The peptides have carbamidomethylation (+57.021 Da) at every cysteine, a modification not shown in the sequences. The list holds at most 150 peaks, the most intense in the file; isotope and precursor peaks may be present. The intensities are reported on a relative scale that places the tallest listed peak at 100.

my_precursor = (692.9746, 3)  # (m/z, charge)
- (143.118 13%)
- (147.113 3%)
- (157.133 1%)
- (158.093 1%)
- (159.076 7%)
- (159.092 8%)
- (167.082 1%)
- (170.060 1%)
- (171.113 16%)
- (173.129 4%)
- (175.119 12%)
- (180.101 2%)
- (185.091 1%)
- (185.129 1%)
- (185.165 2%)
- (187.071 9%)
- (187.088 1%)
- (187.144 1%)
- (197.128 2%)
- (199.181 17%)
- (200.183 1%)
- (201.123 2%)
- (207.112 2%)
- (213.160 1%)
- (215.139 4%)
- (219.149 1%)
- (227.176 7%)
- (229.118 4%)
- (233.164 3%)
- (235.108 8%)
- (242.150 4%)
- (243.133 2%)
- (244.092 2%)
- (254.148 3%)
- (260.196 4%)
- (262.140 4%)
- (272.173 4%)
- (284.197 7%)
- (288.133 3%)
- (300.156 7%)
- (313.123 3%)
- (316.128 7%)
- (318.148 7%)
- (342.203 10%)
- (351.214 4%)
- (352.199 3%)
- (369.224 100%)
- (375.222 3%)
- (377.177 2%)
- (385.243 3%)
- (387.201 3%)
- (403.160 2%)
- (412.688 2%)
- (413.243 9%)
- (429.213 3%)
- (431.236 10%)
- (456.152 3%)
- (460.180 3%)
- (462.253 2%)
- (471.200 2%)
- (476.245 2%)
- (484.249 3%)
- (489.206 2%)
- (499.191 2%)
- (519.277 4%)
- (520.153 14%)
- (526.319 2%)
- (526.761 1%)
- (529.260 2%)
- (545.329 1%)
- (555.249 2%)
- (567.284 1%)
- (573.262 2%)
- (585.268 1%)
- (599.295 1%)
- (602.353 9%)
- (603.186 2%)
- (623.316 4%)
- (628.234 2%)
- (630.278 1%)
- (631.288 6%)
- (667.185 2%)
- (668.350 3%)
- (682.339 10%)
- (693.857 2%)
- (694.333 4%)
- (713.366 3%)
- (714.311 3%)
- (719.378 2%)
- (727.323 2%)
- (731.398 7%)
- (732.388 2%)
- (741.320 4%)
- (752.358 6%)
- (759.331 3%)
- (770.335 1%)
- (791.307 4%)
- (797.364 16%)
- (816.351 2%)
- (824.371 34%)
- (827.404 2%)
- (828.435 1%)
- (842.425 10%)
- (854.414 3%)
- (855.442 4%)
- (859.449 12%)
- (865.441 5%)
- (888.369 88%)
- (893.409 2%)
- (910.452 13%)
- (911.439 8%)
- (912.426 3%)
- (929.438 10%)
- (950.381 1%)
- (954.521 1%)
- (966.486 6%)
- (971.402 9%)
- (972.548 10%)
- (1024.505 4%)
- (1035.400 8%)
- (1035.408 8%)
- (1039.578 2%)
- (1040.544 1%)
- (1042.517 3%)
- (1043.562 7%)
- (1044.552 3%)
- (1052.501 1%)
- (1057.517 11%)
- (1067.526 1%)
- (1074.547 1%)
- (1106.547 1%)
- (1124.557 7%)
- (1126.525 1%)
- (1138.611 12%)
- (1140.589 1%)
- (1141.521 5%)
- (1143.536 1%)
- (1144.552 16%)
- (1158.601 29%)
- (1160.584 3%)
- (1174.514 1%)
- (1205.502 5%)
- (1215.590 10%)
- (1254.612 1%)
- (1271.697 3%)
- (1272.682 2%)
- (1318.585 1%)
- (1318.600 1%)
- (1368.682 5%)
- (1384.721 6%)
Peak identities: 175.119 (y1 +R); 272.173 (y2 +P); 369.224 (y3 +P); 484.249 (y4 +D); 631.288 (y5 +M[Oxidation]); 791.307 (y6 +C); 888.369 (y7 +P); 1035.408 (y8 +M[Oxidation]); 1205.502 (y10 +GI); 1318.600 (y11 +L); 187.071 (b2 +GE); 244.092 (b3 +G); 759.331 (b7); 929.438 (b9 +LG); 1042.517 (b10 +I); 158.093 (y1-NH3); 351.214 (y3-H2O); 352.199 (y3-NH3); 567.284 (y5-CH4SO); 727.323 (y6-CH4SO); 824.371 (y7-CH4SO); 971.402 (y8-CH4SO); 499.191 (b5-H2O); 628.234 (b6-H2O); 741.320 (b7-H2O); 854.414 (b8-H2O); 1024.505 (b10-H2O); 159.076 (a2); 284.197 (internal ILG); 318.148 (internal GIM[Oxidation]); 403.160 (internal SWE); 429.213 (internal WEI); 460.180 (internal EGSW); 520.153 (internal PCM[Oxidation]D); 159.092 (Imm-W)
Likeliest peptide: GEGSWEILGIM[Oxidation]PCM[Oxidation]DPPR
Confidence: 99%
Competing matches: none
Theoretical neutral mass: 2075.9115 Da
Error: -4.6 ppm
Intensity explained: 43%
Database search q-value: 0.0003
From protein: Plasma membrane ATPase (SMACR_02399, A0A8S8ZI81)
Position in protein: 522-539
Organism: Sordaria macrospora
Precursor neutral mass: 2075.902 Da
Order not shown by the fragments: G1-E2, S4-I7

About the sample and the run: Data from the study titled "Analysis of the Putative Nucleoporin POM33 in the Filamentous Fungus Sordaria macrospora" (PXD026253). Species: Sordaria macrospora. Conditions of this sample: material: mycelium; medium: biomalt maize medium (BMM), liquid; time: 3 days growth; extract: anti-TagRFP-T pulldown, in-gel tryptic digest. Peptides were produced with trypsin as the protease. Data were collected on Q Exactive HF. Peaks come from MaxQuant's processed lists, in which most multiply charged fragments are given as 1+.